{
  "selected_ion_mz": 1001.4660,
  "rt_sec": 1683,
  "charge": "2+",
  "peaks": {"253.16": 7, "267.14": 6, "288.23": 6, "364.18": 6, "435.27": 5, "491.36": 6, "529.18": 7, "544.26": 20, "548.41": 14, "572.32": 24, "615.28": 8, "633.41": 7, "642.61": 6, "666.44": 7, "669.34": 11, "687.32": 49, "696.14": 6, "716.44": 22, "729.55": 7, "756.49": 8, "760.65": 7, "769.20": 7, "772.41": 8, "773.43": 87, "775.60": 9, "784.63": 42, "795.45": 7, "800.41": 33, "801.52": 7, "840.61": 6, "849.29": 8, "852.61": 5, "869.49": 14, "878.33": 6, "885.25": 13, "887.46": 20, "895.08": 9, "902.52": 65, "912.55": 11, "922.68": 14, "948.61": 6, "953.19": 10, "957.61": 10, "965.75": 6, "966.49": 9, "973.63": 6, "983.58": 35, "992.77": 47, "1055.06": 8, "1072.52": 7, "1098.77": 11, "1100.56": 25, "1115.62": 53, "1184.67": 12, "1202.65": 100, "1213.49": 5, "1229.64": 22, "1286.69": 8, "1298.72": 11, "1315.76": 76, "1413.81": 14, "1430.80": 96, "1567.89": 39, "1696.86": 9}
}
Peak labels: 288.23 [b3-H2O] | 435.27 [b4] | 491.36 [y4] | 544.26 [a5] | 548.41 [y5] | 572.32 [b5] | 615.28 [b11 2+] | 669.34 [b6-H2O] | 687.32 [b6] | 716.44 [y7] | 756.49 [y8-NH3 or b15 2+] | 772.41 [a7] | 773.43 [y8] | 775.60 [y15-H2O 2+] | 784.63 [y15 2+] | 800.41 [b7] | 801.52 [b7 M+1] | 849.29 [y16 2+] | 869.49 [b8-H2O] | 887.46 [b8] | 902.52 [y9] | 922.68 [y17 2+] | 983.58 [b9-H2O or y10-H2O] | 992.77 [p-H2O 2+] | 1072.52 [a10] | 1100.56 [b10] | 1115.62 [y11] | 1184.67 [y12-H2O] | 1202.65 [y12] | 1229.64 [b11] | 1286.69 [b12] | 1298.72 [y13-NH3] | 1315.76 [y13] | 1413.81 [y14-NH3] | 1430.80 [y14] | 1567.89 [y15] | 1696.86 [y16]
Assignment: ASFEHDLSNVEGPAGTTNR (prob. 99%)
Modifications: none
Chemical formula: C83H128N26O32
Monoisotopic mass: 2000.9188 Da
Precursor error: -0.7 ppm
Share of listed intensity explained: 84%
Bonds covered: 12 of 18
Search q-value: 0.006
Observed mass: 2000.917 Da
Peptide ends: one end was not made by the enzyme
Residues whose order the peaks leave open: A1-S2, N9-V10, P13-A14, T16-R19

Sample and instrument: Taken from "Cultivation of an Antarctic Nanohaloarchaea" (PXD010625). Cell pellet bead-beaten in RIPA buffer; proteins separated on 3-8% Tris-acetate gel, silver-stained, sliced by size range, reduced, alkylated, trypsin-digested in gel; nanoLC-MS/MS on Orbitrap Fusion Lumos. Conditions of this sample: run type: fraction series; organism: Candidatus Nanohaloarchaeum antarcticus with Halorubrum lacusprofundi (enrichment co-culture); material: cells (whole cell protein extract); extract: SDS-PAGE gel slice, in-gel trypsin digest; fraction: gel slice 175-315 kDa. Proteolysis: trypsin. Instrument = Orbitrap Fusion Lumos. MS2 resolution: low (0.5 m/z tolerance).